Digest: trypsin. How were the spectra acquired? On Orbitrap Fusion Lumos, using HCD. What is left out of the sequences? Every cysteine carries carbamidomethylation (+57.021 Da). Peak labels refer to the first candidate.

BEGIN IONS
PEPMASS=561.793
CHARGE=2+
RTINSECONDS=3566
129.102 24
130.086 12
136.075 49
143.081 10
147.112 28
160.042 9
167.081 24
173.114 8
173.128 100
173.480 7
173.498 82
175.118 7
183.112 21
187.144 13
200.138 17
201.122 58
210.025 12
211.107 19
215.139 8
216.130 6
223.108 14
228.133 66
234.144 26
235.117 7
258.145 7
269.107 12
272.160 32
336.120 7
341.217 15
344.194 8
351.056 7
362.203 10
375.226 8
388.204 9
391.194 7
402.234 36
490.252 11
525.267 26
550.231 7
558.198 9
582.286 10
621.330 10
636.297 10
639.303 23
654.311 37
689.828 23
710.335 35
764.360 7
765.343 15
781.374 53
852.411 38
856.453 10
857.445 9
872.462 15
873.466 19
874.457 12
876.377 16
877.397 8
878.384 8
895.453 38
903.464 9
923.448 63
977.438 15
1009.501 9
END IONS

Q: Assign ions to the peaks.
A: y1 = 147.11 | y2 = 234.14 | y3 = 362.20 | y4 = 525.27 | y5 = 654.31 | y7 = 895.45 | y8 = 1009.50 | b2 = 228.13 | b3 = 341.22 | y1-18 = 129.10 | y1-17 = 130.09 | y2-18 = 216.13 | y3-18 = 344.19 | y5-18 = 636.30 | y6-18 = 764.36 | y6-17 = 765.34 | b2-17 = 211.11 | a2 = 200.14 | imm. Y = 136.08

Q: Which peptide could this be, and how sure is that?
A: LNLQEYQSK
Confidence: 0.99
Runners-up: none in contention

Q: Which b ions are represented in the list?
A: b2 and b3.